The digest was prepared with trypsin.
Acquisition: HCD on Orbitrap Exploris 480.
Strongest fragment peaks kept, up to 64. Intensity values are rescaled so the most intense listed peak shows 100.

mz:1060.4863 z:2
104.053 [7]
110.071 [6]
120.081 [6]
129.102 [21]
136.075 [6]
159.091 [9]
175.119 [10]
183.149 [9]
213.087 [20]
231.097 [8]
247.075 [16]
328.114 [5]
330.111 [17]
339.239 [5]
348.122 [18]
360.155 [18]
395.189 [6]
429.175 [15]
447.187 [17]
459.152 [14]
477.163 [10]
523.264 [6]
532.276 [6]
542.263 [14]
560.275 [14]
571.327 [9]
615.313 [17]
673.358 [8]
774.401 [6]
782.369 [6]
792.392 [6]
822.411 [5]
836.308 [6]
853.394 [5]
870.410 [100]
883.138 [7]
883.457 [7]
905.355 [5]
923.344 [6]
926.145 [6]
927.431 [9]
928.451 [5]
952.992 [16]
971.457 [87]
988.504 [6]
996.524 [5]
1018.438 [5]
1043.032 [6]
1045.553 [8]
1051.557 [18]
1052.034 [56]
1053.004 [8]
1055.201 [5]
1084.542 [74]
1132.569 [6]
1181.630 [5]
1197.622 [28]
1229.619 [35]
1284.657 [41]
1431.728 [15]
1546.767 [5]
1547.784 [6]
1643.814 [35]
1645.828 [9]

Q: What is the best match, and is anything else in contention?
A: MDTEPDFSIITPSYNYAR
Match confidence: secure, 99%
Other candidates: none

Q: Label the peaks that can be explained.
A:
Imm-M: 104.053
Imm-F: 120.081
Imm-Y: 136.075
y1: 175.119
internal PD: 213.087
internal TE: 231.097
b2: 247.075
b3-18: 330.111
b3: 348.122
internal PDF: 360.155
internal PDFS: 447.187
b4-18: 459.152
b4: 477.163
y4: 523.264
internal PDFSI: 560.275
internal PDFSII: 673.358
y14^2: 822.411
b7: 836.308
y7: 870.410
b8: 923.344
y16-18^2: 928.451
y8: 971.457
y9: 1084.542
y10: 1197.622
y11: 1284.657
y12: 1431.728
y14: 1643.814

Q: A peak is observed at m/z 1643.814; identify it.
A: Ion y14 is the peak at m/z 1643.814: the last 14 residues (PDFSIITPSYNYAR), charge 1+.

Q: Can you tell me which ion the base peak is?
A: m/z 870.410 corresponds to y7, i.e. the last 7 residues (PSYNYAR), charge 1+.

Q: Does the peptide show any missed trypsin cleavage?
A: Missed cleavages: none.